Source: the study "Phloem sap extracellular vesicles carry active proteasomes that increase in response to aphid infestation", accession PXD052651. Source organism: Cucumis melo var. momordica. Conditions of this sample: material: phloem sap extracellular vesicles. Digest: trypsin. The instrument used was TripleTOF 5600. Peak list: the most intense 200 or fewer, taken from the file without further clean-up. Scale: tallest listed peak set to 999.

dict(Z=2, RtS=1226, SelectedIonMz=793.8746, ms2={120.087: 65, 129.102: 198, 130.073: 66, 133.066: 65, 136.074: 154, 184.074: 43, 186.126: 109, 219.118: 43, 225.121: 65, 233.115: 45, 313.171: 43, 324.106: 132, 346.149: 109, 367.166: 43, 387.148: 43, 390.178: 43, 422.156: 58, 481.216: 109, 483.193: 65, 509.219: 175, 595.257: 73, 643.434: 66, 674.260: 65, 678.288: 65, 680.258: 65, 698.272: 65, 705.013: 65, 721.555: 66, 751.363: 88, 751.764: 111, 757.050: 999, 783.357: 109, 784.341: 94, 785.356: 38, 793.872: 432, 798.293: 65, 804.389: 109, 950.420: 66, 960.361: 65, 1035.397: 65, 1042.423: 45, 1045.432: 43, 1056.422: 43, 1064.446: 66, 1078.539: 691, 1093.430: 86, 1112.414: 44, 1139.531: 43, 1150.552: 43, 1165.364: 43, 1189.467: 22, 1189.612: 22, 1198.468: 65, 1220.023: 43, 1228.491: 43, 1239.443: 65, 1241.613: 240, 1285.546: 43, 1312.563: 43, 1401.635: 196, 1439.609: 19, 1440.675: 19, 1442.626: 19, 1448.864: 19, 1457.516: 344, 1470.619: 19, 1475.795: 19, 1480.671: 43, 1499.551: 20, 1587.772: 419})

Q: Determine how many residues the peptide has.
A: A total of 13 residues.

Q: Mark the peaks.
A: 783.357 = y(6)+ | 1078.539 = y(9)+ | 1241.613 = y(10)+ | 1401.635 = y(11)+ | 186.126 = b(2)+ | 346.149 = b(3)+ | 509.219 = b(4)+ | 1312.563 = b(11)+ | 1440.675 = b(12)+ | 129.102 = y(1)-H2O+ | 785.356 = precursor-NH3++ | 422.156 = internal EEY | 136.074 = immonium Y

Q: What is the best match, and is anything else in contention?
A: {"GKC[+57.0215]YPVVSEEYQK": "90%"}

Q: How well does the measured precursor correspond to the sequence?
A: Theoretical m/z = 793.8796, thus error = -6.3 ppm.

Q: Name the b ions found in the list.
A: b2, b3, b4, b11 and b12.

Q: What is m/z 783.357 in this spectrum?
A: m/z 783.357 is due to y(6)+, that is, the last 6 residues (SEEYQK), charge 1+.

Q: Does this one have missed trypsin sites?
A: Missed sites: 1, after K2.